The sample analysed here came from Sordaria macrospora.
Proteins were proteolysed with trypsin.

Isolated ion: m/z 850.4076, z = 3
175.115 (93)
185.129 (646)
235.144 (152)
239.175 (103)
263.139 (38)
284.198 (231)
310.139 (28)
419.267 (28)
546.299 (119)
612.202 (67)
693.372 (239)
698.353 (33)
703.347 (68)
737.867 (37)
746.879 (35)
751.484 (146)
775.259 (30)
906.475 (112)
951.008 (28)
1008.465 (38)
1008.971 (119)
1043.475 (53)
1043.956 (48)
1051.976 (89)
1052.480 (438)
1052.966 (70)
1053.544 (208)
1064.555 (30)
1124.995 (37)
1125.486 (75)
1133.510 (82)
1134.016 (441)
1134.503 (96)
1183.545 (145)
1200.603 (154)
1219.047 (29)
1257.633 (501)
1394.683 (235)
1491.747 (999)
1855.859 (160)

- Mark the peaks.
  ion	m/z
y5+	546.299
y6+ +F	693.372
y8+ +NV	906.475
y9+ +F	1053.544
y10+ +F	1200.603
y11+ +G	1257.633
y12+ +H	1394.683
y13+ +P	1491.747
y16+ +SNY	1855.859
y17++ +C(cam)	1008.465
y18++ +S	1051.976
y19++ +Y	1133.510
b2+ +LA	185.129
b3+ +V	284.198
y13-NH3++	737.867
y18-NH3++	1043.475
y19-NH3++	1124.995
internal-VY-CO	235.144
internal-VY	263.139

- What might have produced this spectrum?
  LAVYSC(cam)SNYPHGFFNVFGNTVR (secure)

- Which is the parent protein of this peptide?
  Alkaline phosphatase (SMACR_03596, A0A8S9A3T7), residues 191 to 212.

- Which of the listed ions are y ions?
  y5, y6, y8, y9, y10, y11, y12, y13, y16, y17, y18 and y19.

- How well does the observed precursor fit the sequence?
  Theoretical m/z = 850.4059, thus error = +2.0 ppm.

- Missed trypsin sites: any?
  Zero missed sites.